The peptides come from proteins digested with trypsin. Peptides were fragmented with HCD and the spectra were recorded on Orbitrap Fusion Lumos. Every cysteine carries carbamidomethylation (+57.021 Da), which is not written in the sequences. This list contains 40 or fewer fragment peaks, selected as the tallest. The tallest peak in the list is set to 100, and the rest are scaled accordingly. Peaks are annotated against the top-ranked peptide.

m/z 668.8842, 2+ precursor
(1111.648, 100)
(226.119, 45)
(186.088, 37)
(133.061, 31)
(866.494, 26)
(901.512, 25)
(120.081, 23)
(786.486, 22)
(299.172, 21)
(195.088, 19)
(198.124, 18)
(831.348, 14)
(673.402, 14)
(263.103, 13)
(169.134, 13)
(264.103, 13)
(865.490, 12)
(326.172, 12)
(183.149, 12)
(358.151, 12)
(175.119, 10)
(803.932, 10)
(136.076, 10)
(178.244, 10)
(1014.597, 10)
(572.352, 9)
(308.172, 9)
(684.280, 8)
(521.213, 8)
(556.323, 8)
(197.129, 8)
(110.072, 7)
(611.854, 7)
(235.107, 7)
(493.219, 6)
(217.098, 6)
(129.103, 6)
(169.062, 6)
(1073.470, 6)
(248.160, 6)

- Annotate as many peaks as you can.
  y1 +R 175.12, y5 572.35, y6 +T 673.40, y7 +L 786.49, y8 +D 901.51, y9 +L 1014.60, y10 +P 1111.65, y10(2+) 556.32, b2 +PQ 226.12, a2 198.12, internal PLD 326.17

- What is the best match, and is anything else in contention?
  PQPLDLTGINLR
Confidence: 99%
Lower-ranked matches: n/a

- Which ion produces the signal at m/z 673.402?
  Identity of m/z 673.402: y6 - the last 6 residues (TGINLR), charge 1+.